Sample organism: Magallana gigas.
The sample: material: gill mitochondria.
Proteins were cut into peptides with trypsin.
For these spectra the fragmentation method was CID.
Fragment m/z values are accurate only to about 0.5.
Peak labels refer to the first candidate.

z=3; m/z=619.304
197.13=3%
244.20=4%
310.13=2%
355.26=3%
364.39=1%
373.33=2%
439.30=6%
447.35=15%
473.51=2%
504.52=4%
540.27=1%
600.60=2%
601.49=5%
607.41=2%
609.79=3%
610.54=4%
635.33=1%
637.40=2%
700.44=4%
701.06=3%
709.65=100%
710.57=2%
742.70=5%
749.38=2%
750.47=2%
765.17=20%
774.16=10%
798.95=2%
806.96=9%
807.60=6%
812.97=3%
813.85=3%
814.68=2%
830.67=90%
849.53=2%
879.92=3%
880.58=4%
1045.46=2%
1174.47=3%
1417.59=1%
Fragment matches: 244.20 -> y2 +PK, 504.52 -> y8^2+, 1417.59 -> y12, 709.65 -> y12^2+, 774.16 -> y13^2+ +E, 830.67 -> y14^2+ +I, 879.92 -> y15^2+ +V, 197.13 -> b2 +PV, 439.30 -> b4 +IE, 849.53 -> b8, 742.70 -> b13^2+, 806.96 -> b14^2+ +E, 355.26 -> y3-18, 700.44 -> y12-18^2+, 765.17 -> y13-18^2+
Assignment: PVIEPPSEFDEKDEPK
Probability: 90%
Molecular formula: C83H126N18O30
Calculated mass: 1854.8887 Da
Explained intensity: 78%
Measured neutral mass: 1854.890 Da
Stretches of unproven order: P5-E8, F9-D13, P15-K16